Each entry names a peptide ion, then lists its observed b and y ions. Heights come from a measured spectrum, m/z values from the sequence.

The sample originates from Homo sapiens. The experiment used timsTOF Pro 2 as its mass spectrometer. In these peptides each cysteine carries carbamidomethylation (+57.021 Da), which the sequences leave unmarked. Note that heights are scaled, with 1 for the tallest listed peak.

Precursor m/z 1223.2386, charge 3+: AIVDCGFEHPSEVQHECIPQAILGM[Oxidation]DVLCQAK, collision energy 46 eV
892.387 0.085 "b8"
1054.962 1.000 "b18²⁺"
1126.499 0.592 "b10"
1259.578 0.792 "b22²⁺"
1316.120 0.692 "b23²⁺"
1342.573 0.984 "b12"

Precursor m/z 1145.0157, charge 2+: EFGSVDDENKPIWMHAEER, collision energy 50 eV
504.241 1.000 "y4"
641.300 0.534 "y5"
772.341 0.523 "y6"
1071.504 0.591 "y8"
1168.557 0.500 "y9"
1539.737 0.557 "y12"

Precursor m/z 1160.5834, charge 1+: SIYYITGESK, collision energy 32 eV
521.257 0.477 "y5"
527.250 0.531 "b4"
640.334 0.773 "b5"
797.404 0.594 "y7"
798.403 1.000 "b7"
927.446 0.492 "b8"

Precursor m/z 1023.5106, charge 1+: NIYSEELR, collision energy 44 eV
288.203 1.000 "y2"
417.246 0.614 "y3"
478.230 0.392 "b4"
546.288 0.542 "y4"
796.384 0.530 "y6"

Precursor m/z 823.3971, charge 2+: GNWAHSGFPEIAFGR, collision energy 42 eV
358.151 0.702 "b3"
379.209 0.361 "y3"
429.188 0.565 "b4"
450.246 0.628 "y4"
563.330 0.791 "y5"
566.247 1.000 "b5"
653.279 0.482 "b6"
692.373 0.424 "y6"
710.300 0.435 "b7"
789.425 0.707 "y7"
857.369 0.393 "b8"
936.494 0.304 "y8"
993.515 0.958 "y9"
1080.547 0.906 "y10"
1083.464 0.298 "b10"
1196.548 0.398 "b11"
1217.606 0.414 "y11"
1288.643 0.476 "y12"

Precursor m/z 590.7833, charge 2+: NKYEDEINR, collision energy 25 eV
243.145 0.843 "b2"
406.208 0.495 "b3"
531.289 0.398 "y4"
535.251 0.505 "b4"
646.315 0.658 "y5"
650.278 0.495 "b5"
775.358 0.301 "y6"
779.321 0.201 "b6"
892.405 0.270 "b7"
938.421 1.000 "y7"

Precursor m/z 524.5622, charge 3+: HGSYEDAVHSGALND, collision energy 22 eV
445.183 0.111 "b4"
498.712 0.340 "b9²⁺"
542.228 0.387 "b10²⁺"
570.739 0.334 "b11²⁺"
574.226 0.244 "b5"
576.262 0.367 "y6"
606.257 1.000 "b12²⁺"
662.799 0.723 "b13²⁺"
689.253 0.272 "b6"
713.321 0.377 "y7"
719.821 0.432 "b14²⁺"
760.290 0.234 "b7"
859.358 0.242 "b8"
996.417 0.111 "b9"

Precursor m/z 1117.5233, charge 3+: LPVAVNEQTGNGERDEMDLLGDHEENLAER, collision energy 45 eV
641.805 0.988 "y11²⁺"
698.347 0.414 "y12²⁺"
731.368 0.322 "y6"
821.380 0.581 "y14²⁺"
978.442 1.000 "b18²⁺"
1112.497 0.512 "y9"
1120.037 0.144 "b21²⁺"
1177.550 0.368 "b22²⁺"
1250.554 0.552 "y22²⁺"
1314.583 0.471 "y23²⁺"
1379.104 0.759 "y24²⁺"

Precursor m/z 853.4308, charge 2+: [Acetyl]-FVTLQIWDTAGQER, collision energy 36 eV
304.162 0.248 "y2"
432.220 0.058 "y3"
489.242 0.761 "y4"
560.279 0.782 "y5"
661.326 0.321 "y6"
776.353 0.893 "y7"
962.433 1.000 "y8"
1045.535 0.085 "b8"
1075.517 0.735 "y9"
1146.583 0.222 "b9"
1203.575 0.105 "y10"
1217.620 0.184 "b10"
1274.642 0.117 "b11"
1316.659 0.284 "y11"
1402.700 0.186 "b12"

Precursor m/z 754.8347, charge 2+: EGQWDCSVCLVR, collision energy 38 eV
274.187 0.348 "y2"
315.130 0.987 "b3"
387.271 0.475 "y3"
501.209 0.193 "b4"
547.302 0.402 "y4"
616.236 0.079 "b5"
646.370 0.934 "y5"
733.403 0.279 "y6"
776.267 0.509 "b6"
863.299 0.418 "b7"
893.433 0.506 "y7"
962.367 0.152 "b8"
1008.460 1.000 "y8"
1194.539 0.329 "y9"